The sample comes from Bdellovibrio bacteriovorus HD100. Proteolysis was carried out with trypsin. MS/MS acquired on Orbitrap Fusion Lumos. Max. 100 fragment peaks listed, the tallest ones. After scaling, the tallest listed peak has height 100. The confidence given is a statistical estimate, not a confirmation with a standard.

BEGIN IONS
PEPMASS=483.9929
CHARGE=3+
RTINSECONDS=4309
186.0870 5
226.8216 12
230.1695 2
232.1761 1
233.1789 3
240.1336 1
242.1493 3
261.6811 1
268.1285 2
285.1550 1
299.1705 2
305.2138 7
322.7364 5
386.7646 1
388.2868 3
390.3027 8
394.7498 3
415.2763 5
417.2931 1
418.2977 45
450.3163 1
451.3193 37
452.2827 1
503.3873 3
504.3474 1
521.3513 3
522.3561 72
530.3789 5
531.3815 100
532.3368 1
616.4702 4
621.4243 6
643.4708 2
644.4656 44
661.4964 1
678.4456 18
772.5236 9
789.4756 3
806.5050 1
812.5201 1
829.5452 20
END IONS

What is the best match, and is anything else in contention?
(tmtpro)-ILIQGVAK(tmtpro)
Confidence in the match: almost certain
Competing matches: none

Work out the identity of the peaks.
internal-QG (186.0870), internal-IQ (242.1493), y(2)++ (261.6811), internal-QGV (285.1550), internal-IQG (299.1705), cleaved tag (305.2138), a(1)+ (390.3027), b(1)+ (418.2977), y(1)+ (451.3193), a(2)+ (503.3873), y(2)-H2O+ (504.3474), y(2)+ (522.3561), b(2)+ (531.3815), a(3)+ (616.4702), y(3)+ (621.4243), b(3)+ (644.4656), y(4)+ (678.4456), b(4)+ (772.5236), y(5)-NH3+ (789.4756), y(5)+ (806.5050), b(5)-NH3+ (812.5201), b(5)+ (829.5452)

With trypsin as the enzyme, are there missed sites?
No.

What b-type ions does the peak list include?
b1, b2, b3, b4 and b5.

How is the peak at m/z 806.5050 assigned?
Peak m/z 806.5050 -> y(5)+: the last 5 residues (QGVAK), charge 1+.

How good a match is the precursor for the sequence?
Calc. m/z 483.9931, error -0.5 ppm.